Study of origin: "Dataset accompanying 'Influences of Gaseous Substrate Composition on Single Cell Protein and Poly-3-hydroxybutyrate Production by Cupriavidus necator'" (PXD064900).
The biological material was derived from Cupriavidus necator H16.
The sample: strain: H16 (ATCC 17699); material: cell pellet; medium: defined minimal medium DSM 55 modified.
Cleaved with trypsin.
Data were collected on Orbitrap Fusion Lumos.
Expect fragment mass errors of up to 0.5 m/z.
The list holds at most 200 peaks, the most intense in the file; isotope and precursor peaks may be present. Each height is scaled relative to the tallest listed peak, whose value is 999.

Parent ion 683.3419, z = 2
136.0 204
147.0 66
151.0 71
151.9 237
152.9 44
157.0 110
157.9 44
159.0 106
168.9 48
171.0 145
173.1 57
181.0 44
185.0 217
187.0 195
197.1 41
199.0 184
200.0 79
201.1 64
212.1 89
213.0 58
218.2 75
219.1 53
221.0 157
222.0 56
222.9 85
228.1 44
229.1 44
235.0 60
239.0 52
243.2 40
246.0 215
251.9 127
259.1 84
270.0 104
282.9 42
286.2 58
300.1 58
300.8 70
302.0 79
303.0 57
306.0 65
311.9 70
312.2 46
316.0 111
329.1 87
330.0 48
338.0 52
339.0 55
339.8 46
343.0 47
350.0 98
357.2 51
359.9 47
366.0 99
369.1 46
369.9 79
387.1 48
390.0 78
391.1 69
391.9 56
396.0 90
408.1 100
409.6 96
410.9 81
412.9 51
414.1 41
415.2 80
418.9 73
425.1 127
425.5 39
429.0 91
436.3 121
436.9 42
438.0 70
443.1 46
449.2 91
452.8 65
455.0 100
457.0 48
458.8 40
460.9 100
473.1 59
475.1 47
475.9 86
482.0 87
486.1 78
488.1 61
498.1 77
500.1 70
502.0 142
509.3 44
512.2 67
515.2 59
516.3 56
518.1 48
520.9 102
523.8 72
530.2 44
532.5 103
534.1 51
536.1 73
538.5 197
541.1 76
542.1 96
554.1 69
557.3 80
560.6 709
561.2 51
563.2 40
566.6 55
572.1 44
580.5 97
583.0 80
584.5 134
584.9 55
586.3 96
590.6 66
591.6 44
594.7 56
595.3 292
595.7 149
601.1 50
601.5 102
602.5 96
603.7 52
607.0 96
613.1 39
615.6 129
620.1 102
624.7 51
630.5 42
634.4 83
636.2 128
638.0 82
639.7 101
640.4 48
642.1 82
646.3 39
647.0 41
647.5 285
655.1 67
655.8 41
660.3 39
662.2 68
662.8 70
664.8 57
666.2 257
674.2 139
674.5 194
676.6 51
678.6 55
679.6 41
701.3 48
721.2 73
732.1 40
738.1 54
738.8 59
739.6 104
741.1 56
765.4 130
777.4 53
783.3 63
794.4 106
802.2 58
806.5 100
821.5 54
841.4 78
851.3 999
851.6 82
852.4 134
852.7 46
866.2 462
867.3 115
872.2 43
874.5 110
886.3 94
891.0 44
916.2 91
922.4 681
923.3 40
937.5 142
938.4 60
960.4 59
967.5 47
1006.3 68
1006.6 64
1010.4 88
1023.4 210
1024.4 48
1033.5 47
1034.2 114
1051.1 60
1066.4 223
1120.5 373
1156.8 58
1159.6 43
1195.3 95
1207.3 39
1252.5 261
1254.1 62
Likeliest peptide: SASPTAGQAGLSYR [very strong, 99%]
Modified residues: none
Error: +0.6 ppm
Cleavages seen: 11 of 13
From protein: Phosphoribosylformylglycinamidine cyclo-ligase (purM, Q0K769)
Taxon: Cupriavidus necator
Precursor neutral mass: 1364.669 Da
Order not fixed by the main ion series: G10-L11, Y13-R14
Peak assignments: 338.0 [y2]; 425.1 [y3]; 595.3 [y5]; 666.2 [y6]; 794.4 [y7]; 851.3 [y8]; 922.4 [y9]; 1023.4 [y10]; 1120.5 [y11]; 560.6 [y11++]; 639.7 [y13++]; 159.0 [b2]; 246.0 [b3]; 343.0 [b4]; 515.2 [b6]; 572.1 [b7]; 157.0 [y1-H2O]; 408.1 [y3-NH3]; 228.1 [b3-H2O]; 554.1 [b7-H2O]; 1010.4 [b12-H2O]; 674.5 [prec-H2O++]; 136.0 [immonium Y]; 1024.4 [y10 isotope]